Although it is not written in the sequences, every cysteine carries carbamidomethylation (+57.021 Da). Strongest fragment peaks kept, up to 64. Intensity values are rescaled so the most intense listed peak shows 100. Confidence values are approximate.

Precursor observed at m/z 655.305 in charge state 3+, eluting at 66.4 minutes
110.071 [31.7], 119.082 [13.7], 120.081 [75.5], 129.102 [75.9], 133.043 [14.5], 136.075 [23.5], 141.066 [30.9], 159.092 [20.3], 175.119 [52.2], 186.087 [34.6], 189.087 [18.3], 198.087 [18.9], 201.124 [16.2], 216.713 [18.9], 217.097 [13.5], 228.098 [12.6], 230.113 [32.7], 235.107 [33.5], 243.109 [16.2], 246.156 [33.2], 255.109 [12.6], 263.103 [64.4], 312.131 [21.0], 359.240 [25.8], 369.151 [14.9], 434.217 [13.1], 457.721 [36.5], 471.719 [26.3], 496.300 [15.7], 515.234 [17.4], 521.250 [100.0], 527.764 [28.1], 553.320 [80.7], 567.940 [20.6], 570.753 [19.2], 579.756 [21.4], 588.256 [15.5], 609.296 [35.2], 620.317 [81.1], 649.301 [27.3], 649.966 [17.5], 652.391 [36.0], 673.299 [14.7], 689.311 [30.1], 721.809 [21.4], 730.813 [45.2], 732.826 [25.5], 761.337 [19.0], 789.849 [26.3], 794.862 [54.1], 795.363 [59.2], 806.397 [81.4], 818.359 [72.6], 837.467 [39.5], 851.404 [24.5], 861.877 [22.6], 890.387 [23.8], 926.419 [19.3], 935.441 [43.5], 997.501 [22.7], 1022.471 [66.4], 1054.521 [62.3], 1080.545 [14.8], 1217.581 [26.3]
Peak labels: 175.119 = y(1) +R, 434.217 = y(3) +CV, 521.250 = y(4) +S, 620.317 = y(5) +V, 806.397 = y(6) +W, 935.441 = y(7) +E, 1022.471 = y(8) +S, 673.299 = y(11)++ +EGH, 730.813 = y(12)++ +D, 794.862 = y(13)++ +K, 851.404 = y(14)++ +I, 567.940 = y(14)+++, 263.103 = b(2) +FD, 471.719 = b(8)++, 515.234 = b(9)++ +S, 579.756 = b(10)++ +E, 721.809 = y(12)-H2O++, 570.753 = b(10)-H2O++, 235.107 = a(2), 649.301 = parent-H2O+++, 110.071 = Imm-H, 120.081 = Imm-F, 133.043 = Imm-C(cam), 159.092 = Imm-W, 795.363 = y(13)++ iso1
Call: FDIKDEGHSEWVSCVR, very high, 99%
Mods: only the fixed ones
Molecular formula: C85H126N24O28S
Share of listed intensity explained: 48%
From protein: G protein beta subunit-like protein (A0A0F7SLI5)
Protein positions: 169-184
Probable second peptide in the scan: GGAGSGGGSCYGCGQVGHLAR (3+), giving 186.087 = b(3), 243.109 = b(4), 246.156 = y(2), 359.240 = y(3), 496.300 = y(4), 553.320 = y(5), 652.391 = y(6), 837.467 = y(8), 997.501 = y(9), 1054.521 = y(10), 1217.581 = y(11)

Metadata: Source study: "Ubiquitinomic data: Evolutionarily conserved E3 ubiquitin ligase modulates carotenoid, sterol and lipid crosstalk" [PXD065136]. The analysed material came from Phaffia rhodozyma. The study asks how the E3 ubiquitin ligase PTR1 regulates carotenoid, sterol and lipid metabolism in the astaxanthin-producing yeast Xanthophyllomyces dendrorhous. Ubiquitinated peptides from wild-type strain CBS 6938 cells were compared with those from a PTR1-disrupted mutant. Sample details: strain: CBS 6938; genotype: wild type; material: cells; time: 12 h culture; extract: K-ε-GG ubiquitin remnant peptide enrichment. Digested with trypsin. Tandem mass spectra were obtained on Q Exactive HF-X by means of HCD fragmentation.